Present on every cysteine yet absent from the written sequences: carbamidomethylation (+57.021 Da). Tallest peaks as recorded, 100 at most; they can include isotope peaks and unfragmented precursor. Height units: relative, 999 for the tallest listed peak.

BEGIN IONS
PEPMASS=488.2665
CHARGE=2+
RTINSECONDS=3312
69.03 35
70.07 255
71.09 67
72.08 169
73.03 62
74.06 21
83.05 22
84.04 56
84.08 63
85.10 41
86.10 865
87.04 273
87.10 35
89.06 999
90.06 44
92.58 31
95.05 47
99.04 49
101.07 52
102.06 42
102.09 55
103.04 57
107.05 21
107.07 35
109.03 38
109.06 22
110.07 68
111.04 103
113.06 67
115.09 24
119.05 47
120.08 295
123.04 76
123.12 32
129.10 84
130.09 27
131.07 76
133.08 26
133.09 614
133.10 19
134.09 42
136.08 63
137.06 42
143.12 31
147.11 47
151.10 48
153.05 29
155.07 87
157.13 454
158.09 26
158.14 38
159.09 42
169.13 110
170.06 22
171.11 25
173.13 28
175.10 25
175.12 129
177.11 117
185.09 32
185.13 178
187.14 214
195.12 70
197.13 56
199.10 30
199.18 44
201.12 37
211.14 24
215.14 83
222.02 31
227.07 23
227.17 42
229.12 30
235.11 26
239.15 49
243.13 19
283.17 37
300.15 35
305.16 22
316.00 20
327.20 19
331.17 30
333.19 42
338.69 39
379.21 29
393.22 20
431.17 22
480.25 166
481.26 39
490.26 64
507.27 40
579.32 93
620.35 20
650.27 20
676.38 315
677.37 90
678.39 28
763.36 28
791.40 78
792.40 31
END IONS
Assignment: ALDPVSFAR, confident, 99%
Intensity explained: 38%; Backbone bonds with an ion: 6 of 8; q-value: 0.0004; Protein match: Synaptogyrin-3 (SYNGR3, O43761); Protein positions: 14-22; Neutral mass: 974.518 Da; Order taken from the database: A1-L2, F7-A8
Explained peaks:
  70.07 P immonium
  72.08 V immonium
  86.10 L/I immonium
  87.10 L/I immonium iso1
  120.08 F immonium
  157.13 a2
  158.09 y1-NH3
  158.14 a2 iso1
  175.12 y1
  185.13 b2
  300.15 b3
  338.69 y6++
  393.22 y3
  480.25 y4
  481.26 y4 iso1
  579.32 y5
  676.38 y6
  677.37 y6 iso1
  791.40 y7
  792.40 y7 iso1

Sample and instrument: The sample material stems from Homo sapiens. Recorded for this sample: material: brain-derived extracellular vesicles (prefrontal cortex, post-mortem); clinical group: Alzheimer's disease; extract: enriched-small extracellular vesicles; brain dissociation enzyme: collagenase. The enzyme used for digestion was trypsin. The mass spectrometer used was Q Exactive, with HCD as the fragmentation method.